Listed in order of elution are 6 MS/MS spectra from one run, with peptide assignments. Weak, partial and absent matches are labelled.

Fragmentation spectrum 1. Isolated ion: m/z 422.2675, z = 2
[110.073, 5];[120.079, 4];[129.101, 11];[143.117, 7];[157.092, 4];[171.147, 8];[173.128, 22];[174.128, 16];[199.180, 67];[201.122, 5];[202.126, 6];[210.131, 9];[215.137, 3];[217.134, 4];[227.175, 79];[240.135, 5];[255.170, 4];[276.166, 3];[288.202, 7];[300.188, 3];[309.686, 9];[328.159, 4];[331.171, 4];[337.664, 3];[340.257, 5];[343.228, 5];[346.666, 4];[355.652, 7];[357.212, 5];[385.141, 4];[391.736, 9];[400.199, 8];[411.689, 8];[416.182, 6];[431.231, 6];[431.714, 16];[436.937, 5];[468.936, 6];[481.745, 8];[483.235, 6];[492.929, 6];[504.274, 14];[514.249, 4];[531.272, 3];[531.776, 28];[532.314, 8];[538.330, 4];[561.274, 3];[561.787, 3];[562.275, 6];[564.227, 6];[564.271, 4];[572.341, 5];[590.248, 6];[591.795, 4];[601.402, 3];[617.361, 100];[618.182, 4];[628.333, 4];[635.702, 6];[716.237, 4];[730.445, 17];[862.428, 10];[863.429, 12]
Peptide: no confident match

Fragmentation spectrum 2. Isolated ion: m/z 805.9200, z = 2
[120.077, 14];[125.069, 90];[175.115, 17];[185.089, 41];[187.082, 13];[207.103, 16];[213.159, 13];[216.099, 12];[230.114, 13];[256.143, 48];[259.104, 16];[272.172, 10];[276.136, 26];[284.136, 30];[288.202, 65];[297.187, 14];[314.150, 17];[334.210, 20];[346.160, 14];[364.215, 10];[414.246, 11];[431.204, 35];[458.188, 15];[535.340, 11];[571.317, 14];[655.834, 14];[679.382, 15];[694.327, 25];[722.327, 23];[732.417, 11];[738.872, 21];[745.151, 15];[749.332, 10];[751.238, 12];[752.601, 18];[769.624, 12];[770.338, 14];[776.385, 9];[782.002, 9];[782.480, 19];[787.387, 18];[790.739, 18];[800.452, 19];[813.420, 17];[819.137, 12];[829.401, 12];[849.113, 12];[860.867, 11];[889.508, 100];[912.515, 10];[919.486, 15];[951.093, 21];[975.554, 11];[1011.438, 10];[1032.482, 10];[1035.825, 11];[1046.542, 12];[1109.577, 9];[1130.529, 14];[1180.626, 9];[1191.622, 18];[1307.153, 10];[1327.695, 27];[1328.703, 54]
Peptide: PWFQYPIIYDIR
Confidence in the match: 0.65
Marked peaks: y7+ (889.508), y2+ (288.202), a2+ (256.143), b3+ (431.204), b2+ (284.136), y10+ (1327.695), a5+ (694.327), b5+ (722.327), y1+ (175.115), y5+ (679.382), F immonium (120.077), y10-NH3++ (655.834), y9+ (1180.626)

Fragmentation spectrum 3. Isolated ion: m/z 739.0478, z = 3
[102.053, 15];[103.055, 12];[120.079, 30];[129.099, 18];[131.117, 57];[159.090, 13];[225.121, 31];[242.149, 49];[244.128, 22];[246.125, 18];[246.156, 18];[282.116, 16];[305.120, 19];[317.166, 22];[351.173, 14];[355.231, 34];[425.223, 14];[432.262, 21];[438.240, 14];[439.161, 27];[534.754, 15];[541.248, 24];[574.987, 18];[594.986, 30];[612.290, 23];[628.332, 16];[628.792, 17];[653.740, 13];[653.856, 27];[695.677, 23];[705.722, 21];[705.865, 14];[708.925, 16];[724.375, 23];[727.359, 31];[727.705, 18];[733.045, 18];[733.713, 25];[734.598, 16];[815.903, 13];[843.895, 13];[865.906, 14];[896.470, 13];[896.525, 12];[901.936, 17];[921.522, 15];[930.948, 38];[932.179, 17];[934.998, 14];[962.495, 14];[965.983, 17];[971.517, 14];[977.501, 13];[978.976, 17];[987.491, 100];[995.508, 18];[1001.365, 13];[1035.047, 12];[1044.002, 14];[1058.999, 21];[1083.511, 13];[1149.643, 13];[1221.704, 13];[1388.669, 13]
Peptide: LQLETEIEALKEELLFMK + a potassium ion in place of a proton (+37.956 Da) (site open)
Confidence in the match: 0.40
Marked peaks: y16++ (987.491), b2+ (242.149), y15++ (930.948), b3+ (355.231), b2-NH3+ (225.121), F immonium (120.079), precursor-H2O+++ (733.045), y16-NH3++ (978.976), E immonium (102.053), y3+ (425.223), y11+ (1388.669), y13++ (815.903)

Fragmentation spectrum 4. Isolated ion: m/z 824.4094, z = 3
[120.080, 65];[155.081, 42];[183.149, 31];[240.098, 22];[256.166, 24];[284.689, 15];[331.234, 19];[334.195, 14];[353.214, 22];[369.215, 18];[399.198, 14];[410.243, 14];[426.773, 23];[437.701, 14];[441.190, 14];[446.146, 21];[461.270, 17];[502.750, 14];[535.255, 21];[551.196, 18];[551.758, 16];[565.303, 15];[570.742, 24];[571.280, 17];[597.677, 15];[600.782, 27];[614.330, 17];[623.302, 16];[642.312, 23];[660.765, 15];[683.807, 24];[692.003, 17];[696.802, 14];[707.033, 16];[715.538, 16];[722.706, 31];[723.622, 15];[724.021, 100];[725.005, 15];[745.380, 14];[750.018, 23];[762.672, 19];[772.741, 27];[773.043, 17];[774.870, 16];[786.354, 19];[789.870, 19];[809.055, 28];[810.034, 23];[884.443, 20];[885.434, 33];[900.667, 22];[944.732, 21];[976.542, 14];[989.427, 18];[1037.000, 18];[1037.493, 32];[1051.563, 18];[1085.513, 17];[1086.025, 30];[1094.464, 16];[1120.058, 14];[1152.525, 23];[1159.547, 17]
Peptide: GPFPPVWNPITYLDHNN[Deamidated]FWR
Confidence in the match: 0.30
Other possibilities: GPFPPVWNPITYLDHN[Deamidated]NFWR (confidence 0.10)
The site of the modification is ambiguous.
Marked peaks for the first candidate: y17+++ (724.021), F immonium (120.080), b2+ (155.081), y16++ iso1 (1037.493), y10++ (683.807), y7+ (989.427), y16++ (1037.000), y18+++ (773.043), y17++ (1085.513), y8++ (551.758), y4+ (623.302), b4+ (399.198), y6++ (437.701)

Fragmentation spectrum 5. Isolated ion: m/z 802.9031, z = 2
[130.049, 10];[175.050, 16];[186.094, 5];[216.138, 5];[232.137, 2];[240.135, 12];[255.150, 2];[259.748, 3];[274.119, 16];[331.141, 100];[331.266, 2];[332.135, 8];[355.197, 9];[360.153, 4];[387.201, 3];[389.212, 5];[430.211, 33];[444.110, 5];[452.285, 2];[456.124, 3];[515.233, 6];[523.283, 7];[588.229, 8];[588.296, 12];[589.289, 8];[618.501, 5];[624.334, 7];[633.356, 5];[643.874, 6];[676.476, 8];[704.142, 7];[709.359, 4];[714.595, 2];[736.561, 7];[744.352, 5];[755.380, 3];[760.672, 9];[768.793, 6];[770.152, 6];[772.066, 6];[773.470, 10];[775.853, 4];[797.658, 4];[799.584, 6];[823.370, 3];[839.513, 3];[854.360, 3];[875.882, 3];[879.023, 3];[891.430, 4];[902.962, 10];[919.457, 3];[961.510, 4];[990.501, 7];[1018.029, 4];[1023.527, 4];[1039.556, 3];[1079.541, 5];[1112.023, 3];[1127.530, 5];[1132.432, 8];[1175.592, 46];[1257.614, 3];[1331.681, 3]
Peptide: [Carbamyl]-MVGVPAALDMMLTGR
Confidence in the match: 0.30
Marked peaks: b3+ (331.141), y11+ (1175.592), b4+ (430.211), b2+ (274.119), b1+ (175.050), internal PAA (240.135), y11++ (588.296), y12-NH3+ (1257.614), y13+ (1331.681), y7+ (823.370), y2+ (232.137)

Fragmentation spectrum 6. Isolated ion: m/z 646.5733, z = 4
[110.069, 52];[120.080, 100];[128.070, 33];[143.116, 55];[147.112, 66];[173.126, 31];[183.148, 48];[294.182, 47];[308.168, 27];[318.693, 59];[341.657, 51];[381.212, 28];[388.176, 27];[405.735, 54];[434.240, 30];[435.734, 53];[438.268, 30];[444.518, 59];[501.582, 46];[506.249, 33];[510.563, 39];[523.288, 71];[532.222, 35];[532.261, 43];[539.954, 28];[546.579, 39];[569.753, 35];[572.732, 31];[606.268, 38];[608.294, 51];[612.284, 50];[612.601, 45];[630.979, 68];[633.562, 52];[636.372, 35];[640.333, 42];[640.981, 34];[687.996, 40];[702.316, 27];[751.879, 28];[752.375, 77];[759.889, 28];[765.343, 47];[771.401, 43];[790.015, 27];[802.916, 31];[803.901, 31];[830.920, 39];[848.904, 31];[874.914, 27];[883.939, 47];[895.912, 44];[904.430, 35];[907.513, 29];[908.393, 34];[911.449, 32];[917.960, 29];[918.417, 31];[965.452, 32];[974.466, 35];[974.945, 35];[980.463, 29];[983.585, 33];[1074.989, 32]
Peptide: GIHSAIDASQTPDVVFASILAAFSK plus a calcium ion in place of two protons (+37.947 Da), site not determined
Confidence in the match: 0.40
Marked peaks: F immonium (120.080), y5+ (523.288), y1+ (147.112), y6++ (318.693), a2+ (143.116), H immonium (110.069), b15++ (765.343), b11-H2O++ (532.261), y6+ (636.372), b19++ (974.466), b19-H2O++ (965.452), y4-H2O+ (434.240), b10+ (980.463), y9+ (907.513), y14++ (751.879), y3+ (381.212), b3+ (308.168)

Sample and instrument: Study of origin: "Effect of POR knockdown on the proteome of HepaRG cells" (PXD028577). Sample species: Homo sapiens. Digestion was done with trypsin. The data come from 6550 iFunnel Q-TOF LC/MS.